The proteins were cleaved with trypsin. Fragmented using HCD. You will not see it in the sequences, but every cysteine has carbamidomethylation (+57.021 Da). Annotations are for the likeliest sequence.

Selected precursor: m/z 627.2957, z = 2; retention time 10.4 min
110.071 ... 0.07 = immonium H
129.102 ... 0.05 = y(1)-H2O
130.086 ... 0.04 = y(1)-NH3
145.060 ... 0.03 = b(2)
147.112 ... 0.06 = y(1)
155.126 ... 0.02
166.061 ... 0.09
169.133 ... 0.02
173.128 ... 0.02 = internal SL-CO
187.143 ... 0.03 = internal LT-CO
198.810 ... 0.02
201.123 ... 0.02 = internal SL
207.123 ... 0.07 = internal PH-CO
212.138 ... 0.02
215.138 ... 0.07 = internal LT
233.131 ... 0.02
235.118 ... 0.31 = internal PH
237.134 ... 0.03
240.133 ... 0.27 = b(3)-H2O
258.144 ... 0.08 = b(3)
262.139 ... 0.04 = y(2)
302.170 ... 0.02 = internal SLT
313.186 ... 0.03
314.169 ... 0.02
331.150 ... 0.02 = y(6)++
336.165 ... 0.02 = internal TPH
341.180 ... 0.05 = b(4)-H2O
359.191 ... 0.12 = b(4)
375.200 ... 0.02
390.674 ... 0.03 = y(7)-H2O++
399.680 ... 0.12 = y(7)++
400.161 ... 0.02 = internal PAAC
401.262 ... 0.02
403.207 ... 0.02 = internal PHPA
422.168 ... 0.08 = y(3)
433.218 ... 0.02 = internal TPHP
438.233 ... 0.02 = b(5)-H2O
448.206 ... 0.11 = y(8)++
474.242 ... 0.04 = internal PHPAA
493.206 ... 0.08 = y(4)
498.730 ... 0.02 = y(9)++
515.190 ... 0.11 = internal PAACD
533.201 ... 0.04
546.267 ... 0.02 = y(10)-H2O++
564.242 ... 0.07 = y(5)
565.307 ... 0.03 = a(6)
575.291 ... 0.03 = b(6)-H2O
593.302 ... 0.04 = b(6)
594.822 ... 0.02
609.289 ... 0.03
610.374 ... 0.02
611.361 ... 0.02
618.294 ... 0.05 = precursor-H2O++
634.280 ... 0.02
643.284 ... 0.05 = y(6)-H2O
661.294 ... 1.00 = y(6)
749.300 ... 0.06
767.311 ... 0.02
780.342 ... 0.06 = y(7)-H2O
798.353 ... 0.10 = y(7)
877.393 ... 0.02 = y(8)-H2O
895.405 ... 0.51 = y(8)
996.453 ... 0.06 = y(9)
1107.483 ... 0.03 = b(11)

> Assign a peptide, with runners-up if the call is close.
GSLTPHPAACDK
Confidence in the match: very high
Lower-ranked matches: nothing close

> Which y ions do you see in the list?
y1, y2, y3, y4, y5, y6, y7, y8 and y9.

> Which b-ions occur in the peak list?
b2, b3, b4, b6 and b11.

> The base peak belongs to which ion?
m/z 661.294 is y(6): the last 6 residues (PAACDK), charge 1+.